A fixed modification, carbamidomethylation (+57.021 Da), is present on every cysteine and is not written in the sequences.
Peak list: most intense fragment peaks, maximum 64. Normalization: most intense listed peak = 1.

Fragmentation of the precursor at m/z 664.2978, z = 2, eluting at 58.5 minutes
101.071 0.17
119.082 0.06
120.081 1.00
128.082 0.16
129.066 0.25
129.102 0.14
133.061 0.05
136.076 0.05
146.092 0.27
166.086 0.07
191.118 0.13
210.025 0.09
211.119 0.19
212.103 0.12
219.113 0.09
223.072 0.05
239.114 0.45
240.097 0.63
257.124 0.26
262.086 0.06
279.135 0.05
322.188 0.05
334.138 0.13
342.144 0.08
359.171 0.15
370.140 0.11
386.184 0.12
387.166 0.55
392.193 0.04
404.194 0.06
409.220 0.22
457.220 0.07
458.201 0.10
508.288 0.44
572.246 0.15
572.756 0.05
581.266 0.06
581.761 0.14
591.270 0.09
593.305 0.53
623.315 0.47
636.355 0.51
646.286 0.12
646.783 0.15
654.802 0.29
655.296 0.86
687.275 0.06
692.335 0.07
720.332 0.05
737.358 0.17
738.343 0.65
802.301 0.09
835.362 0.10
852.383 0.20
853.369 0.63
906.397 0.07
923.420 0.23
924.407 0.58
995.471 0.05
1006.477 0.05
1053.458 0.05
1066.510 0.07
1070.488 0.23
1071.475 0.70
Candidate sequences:
1) QQFADN[+0.9840]DVSRF | 99%
Modifications: deamidation on N6; Formula: C57H82N16O21; Error: -2.3 ppm; Explained intensity: 67%; Bond coverage: 9 of 10; Precursor neutral mass: 1326.581 Da; Stretches of unproven order: none
Labelled peaks:
101.071 0.17 <a1>
119.082 0.06 <n/a>
120.081 1.00 <imm. F>
128.082 0.16 <n/a>
129.066 0.25 <n/a>
129.102 0.14 <n/a>
133.061 0.05 <n/a>
136.076 0.05 <n/a>
146.092 0.27 <n/a>
166.086 0.07 <y1>
191.118 0.13 <internal FA-28>
210.025 0.09 <n/a>
211.119 0.19 <n/a>
212.103 0.12 <n/a>
219.113 0.09 <internal FA>
223.072 0.05 <n/a>
239.114 0.45 <b2-18>
240.097 0.63 <b2-17>
257.124 0.26 <b2>
262.086 0.06 <n/a>
279.135 0.05 <n/a>
322.188 0.05 <y2>
334.138 0.13 <internal FAD>
342.144 0.08 <n/a>
359.171 0.15 <n/a>
370.140 0.11 <n/a>
386.184 0.12 <b3-18>
387.166 0.55 <b3-17>
392.193 0.04 <y3-17>
404.194 0.06 <b3>
409.220 0.22 <y3>
457.220 0.07 <b4-18>
458.201 0.10 <b4-17>
508.288 0.44 <y4>
572.246 0.15 <b5-18>
572.756 0.05 <b10-18^2>
581.266 0.06 <n/a>
581.761 0.14 <b10^2>
591.270 0.09 <y10-18^2>
593.305 0.53 <n/a>
623.315 0.47 <y5>
636.355 0.51 <n/a>
646.286 0.12 <n/a>
646.783 0.15 <n/a>
654.802 0.29 <n/a>
655.296 0.86 <precursor-18^2>
687.275 0.06 <b6-18>
692.335 0.07 <n/a>
720.332 0.05 <y6-18>
737.358 0.17 <n/a>
738.343 0.65 <y6>
802.301 0.09 <b7-18>
835.362 0.10 <y7-18>
852.383 0.20 <n/a>
853.369 0.63 <y7>
906.397 0.07 <y8-18>
923.420 0.23 <n/a>
924.407 0.58 <y8>
995.471 0.05 <n/a>
1006.477 0.05 <n/a>
1053.458 0.05 <y9-18>
1066.510 0.07 <n/a>
1070.488 0.23 <n/a>
1071.475 0.70 <y9>

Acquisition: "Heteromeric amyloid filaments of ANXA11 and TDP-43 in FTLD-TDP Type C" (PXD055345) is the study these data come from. In terms of species, the sample is from Homo sapiens. Sample details: material: prefrontal cortex, sarkosyl-insoluble filament extract; clinical group: FTLD-TDP type C; extract: sarkosyl-insoluble, chymotrypsin digest; fraction: 1. Enzyme: chymotrypsin. Acquisition details: instrument Q Exactive Plus, fragmentation HCD.